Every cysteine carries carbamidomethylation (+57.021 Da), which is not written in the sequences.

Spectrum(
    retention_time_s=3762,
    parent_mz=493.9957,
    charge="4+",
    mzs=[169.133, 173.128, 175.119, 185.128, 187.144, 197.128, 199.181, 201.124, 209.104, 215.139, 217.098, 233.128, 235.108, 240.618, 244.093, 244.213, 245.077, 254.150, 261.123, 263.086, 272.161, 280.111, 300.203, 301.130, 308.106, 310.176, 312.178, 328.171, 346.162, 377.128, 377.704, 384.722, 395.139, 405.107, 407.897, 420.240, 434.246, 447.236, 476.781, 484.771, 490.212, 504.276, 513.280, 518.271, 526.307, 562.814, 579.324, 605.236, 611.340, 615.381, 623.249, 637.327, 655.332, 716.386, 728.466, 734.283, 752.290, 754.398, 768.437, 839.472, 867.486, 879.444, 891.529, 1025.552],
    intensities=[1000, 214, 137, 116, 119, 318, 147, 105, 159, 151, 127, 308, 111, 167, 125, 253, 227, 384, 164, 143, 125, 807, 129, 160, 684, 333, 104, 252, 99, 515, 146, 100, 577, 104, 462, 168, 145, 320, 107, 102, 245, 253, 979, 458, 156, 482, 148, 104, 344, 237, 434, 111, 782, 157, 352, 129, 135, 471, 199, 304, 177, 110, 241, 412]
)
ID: CFSIDEPVGTLVHAHYK
Match confidence: 0.99
Chemical formula: C89H133N23O26S
Mass error: +1.2 ppm
Intensity explained: 75%
Species: Entamoeba histolytica
Order not shown by the fragments: C1-F2, I4-D5, Y16-K17
Fragment matches:
169.133	internal PV-28
173.128	internal SI-28
187.144	internal TL-28
197.128	internal PV
201.124	internal SI
209.104	internal HA
215.139	internal TL
217.098	internal FS-18
235.108	internal FS
245.077	internal DE
254.150	internal PVG
272.161	internal GTL
280.111	a2
301.130	internal HY
308.106	b2
310.176	y2
328.171	y5^2
346.162	internal HAH
377.128	b3-18
377.704	y6^2
395.139	b3
407.897	y11^3
434.246	y7^2
447.236	y3
484.771	y8^2
490.212	b4-18
504.276	y9-18^2
513.280	y9^2
518.271	y4
562.814	y10^2
605.236	b5-18
611.340	y11^2
623.249	b5
655.332	y5
734.283	b6-18
752.290	b6
754.398	y6
867.486	y7
1025.552	y9

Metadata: Sample species: Entamoeba histolytica HM-1:IMSS. DSP crosslinking, anti-HA agarose immunoprecipitation, HA-peptide elution; SP3 cleanup, reduction/alkylation, on-bead trypsin digestion; nanoLC C18 reverse-phase, Orbitrap Fusion Lumos DDA with HCD; Mascot/Scaffold search. Recorded for this sample: strain: HM-1:IMSS; material: trophozoites; genotype: empty vector (pEhEx-HA mock); treatment: DSP crosslinking; medium: BIS medium; extract: anti-HA co-immunoprecipitation eluate. enzyme=trypsin. Run on Orbitrap Fusion Lumos.